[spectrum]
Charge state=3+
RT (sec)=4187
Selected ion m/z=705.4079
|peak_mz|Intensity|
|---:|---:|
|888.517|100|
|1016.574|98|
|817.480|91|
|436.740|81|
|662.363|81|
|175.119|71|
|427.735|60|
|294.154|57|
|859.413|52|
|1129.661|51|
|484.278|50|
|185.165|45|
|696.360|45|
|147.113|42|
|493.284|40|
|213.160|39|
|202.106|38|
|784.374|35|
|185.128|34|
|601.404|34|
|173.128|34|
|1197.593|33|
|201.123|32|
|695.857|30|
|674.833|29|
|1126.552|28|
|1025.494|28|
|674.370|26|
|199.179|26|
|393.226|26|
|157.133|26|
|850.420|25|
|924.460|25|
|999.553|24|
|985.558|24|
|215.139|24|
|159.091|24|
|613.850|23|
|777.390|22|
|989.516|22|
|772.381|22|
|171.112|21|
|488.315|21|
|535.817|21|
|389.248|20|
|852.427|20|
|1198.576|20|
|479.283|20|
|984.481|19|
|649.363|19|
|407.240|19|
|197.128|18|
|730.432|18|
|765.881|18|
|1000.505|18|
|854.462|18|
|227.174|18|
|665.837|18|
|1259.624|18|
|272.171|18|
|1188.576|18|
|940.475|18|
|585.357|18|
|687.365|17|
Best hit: GVHILQHSLIQASELVLTR (prob. 0.99)
Mods: none | Calculated mass: 2113.2008 Da | Mass error: +0.5 ppm | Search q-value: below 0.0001 | Source protein: KICSTOR complex protein kaptin (Kptn, Q8VCX6) | Location: 384-402 | Precursor neutral mass: 2113.202 Da | Residues whose order the peaks leave open: G1-H3, L5-H7, L17-T18
Peak identities:
173.128 → int. SL-CO
175.119 → y1
185.165 → int. LV-CO
197.128 → int. LT-H2O
199.179 → int. IL-CO
201.123 → int. SL
213.160 → int. LV
215.139 → int. LT
227.174 → int. IL
294.154 → b3
389.248 → y3
393.226 → b7^2
407.240 → b4
427.735 → b8-H2O^2
436.740 → b8^2
484.278 → b9-H2O^2
488.315 → y4
493.284 → b9^2
601.404 → y5
613.850 → b11^2
649.363 → b12^2
730.432 → y6
817.480 → y7
854.462 → b8-H2O
888.517 → y8
985.558 → b9
999.553 → y9-NH3
1016.574 → y9
1129.661 → y10

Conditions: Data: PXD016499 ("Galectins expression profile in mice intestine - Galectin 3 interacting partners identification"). The biological material was derived from Mus musculus. The sample: strain: C57BL/6; material: jejunum enterocytes. Proteolytic enzyme: trypsin. Fragmented using HCD.